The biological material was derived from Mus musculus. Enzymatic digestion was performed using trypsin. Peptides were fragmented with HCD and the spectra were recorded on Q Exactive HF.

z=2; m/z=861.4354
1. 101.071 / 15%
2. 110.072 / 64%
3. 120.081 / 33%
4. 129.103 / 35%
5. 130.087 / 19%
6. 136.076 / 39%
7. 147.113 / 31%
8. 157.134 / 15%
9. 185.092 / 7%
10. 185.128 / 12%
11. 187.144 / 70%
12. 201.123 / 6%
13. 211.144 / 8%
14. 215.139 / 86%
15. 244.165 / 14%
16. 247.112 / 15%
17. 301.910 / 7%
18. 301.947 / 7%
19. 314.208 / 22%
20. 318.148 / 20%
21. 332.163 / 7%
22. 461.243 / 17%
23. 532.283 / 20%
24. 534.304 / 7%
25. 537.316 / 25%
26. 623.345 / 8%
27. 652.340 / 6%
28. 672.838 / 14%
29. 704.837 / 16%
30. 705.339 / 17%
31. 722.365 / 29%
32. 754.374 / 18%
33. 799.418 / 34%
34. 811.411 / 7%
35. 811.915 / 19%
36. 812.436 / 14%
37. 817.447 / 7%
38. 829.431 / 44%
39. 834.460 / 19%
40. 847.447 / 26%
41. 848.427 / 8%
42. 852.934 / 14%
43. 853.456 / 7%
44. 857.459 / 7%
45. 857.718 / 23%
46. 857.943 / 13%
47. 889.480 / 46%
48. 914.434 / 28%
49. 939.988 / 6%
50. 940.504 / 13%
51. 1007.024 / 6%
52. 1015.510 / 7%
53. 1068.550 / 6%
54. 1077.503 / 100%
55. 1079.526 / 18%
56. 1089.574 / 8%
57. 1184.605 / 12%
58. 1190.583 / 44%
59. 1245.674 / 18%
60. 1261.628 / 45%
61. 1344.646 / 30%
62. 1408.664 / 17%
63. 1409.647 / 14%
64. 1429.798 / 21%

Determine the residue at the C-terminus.
Lysine, i.e. K.

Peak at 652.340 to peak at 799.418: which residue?
The gap equals 147.078 and corresponds to phenylalanine (F), which has a residue mass of 147.068.

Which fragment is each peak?
120.081  Imm-F
129.103  y1-H2O
130.087  y1-NH3
136.076  Imm-Y
147.113  y1
157.134  AI-CO internal
185.128  AI internal
187.144  a2
215.139  b2
247.112  VM(+15.99) internal
314.208  b3
318.148  VM(+15.99)A internal
332.163  M(+15.99)AI internal
461.243  b4
532.283  b5
537.316  y4
652.340  y5
672.838  y11-CH4SO++
704.837  y11++
705.339  y11++ M+1
722.365  y12-CH4SO++
754.374  y12++
799.418  y6
829.431  prec-CH4SO++
852.934  prec-NH3++
914.434  y7
1077.503  y8
1190.583  y9
1261.628  y10
1408.664  y11

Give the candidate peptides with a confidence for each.
  TLVM(+15.99)AIYDFDRFSK 0.99

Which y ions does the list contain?
y1, y4, y5, y6, y7, y8, y9, y10, y11 and y12.

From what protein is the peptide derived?
Synaptotagmin-2 (Syt2, P46097), residues 224 to 237; it is shared, with other genes numbering 1.

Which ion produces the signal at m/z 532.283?
m/z 532.283 corresponds to b5, i.e. the first 5 residues (TLVMA), charge 1+.

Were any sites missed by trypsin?
1 (after R11).